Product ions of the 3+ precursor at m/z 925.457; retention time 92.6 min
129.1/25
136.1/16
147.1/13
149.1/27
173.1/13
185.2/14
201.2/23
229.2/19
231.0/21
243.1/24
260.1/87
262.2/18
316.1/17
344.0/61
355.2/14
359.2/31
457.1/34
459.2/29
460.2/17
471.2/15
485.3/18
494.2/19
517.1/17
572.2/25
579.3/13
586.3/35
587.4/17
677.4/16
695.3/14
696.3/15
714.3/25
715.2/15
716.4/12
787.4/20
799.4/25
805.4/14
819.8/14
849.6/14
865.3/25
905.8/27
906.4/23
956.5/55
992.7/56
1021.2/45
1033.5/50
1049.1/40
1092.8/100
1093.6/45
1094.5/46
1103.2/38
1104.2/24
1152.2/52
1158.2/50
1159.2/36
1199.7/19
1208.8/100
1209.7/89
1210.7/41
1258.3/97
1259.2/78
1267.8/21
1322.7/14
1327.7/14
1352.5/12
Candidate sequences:
- MQVTMSLSSLVGTSQNFNEEFLRR (prob. 90%)
Intensity explained: 34%
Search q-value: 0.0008
Observed mass: 2773.349 Da
Marked peaks:
243.1  b2-NH3
260.1  b2
359.2  b3
799.4  y13(2+)
905.8  y15(2+)
906.4  b17(2+)
992.7  y17(2+)
1049.1  y18(2+)
1092.8  y19(2+) or b20(2+)
1158.2  y20(2+)
1199.7  y21-H2O(2+)
1208.8  y21(2+)
1258.3  y22(2+)
1352.5  y10

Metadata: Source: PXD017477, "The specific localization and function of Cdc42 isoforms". Derived from Homo sapiens. Conditions of this sample: strain: HEK; material: cell lysate; extract: GFP-Trap immunoprecipitation, on-bead trypsin/LysC digest; time: 2 days after transfection. The enzyme used for digestion was trypsin. Data were collected with HCD fragmentation on Orbitrap Fusion. MS2 resolution: low (0.5 m/z tolerance).